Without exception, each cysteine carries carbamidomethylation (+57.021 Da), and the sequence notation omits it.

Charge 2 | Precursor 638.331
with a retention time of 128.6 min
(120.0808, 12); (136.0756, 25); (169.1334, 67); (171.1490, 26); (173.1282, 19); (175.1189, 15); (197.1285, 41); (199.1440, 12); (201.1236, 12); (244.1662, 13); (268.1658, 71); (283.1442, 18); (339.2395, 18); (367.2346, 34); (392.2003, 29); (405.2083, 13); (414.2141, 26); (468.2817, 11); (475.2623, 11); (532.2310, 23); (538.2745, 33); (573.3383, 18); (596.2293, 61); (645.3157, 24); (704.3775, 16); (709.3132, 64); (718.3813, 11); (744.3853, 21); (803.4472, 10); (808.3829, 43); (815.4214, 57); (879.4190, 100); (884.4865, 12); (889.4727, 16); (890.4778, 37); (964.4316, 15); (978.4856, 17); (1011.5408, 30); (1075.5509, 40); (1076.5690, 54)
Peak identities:
a2: 173.1282
y1: 175.1189
b2: 201.1236
int(PVA): 268.1658
int(PVAV): 367.2346
b5: 468.2817
y5-CH4SO: 532.2310
y10^2: 538.2745
y5: 596.2293
y6-CH4SO: 645.3157
y6: 709.3132
y7-CH4SO: 744.3853
y7: 808.3829
y8-CH4SO: 815.4214
y8: 879.4190
b9: 884.4865
y9: 978.4856
y10-CH4SO: 1011.5408
y10: 1075.5509
Proposed sequence: VTPVAVIGM(ox)GCR (confidence 99%)
Modified residues: oxidation on M9 | Monoisotopic mass: 1274.6475 Da | Intensity explained: 58% | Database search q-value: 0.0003 | Precursor neutral mass: 1274.647 Da | Order not shown by the fragments: V1-T2, G8-M9, G10-C11

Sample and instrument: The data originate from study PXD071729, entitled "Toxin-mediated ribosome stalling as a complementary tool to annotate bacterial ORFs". Sample origin: Mycobacterium tuberculosis H37Rv. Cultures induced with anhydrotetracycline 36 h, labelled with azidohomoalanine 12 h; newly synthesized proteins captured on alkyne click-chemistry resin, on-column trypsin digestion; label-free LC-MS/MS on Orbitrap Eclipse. Proteins were proteolysed with trypsin. Mass spectrometer used: Orbitrap Eclipse.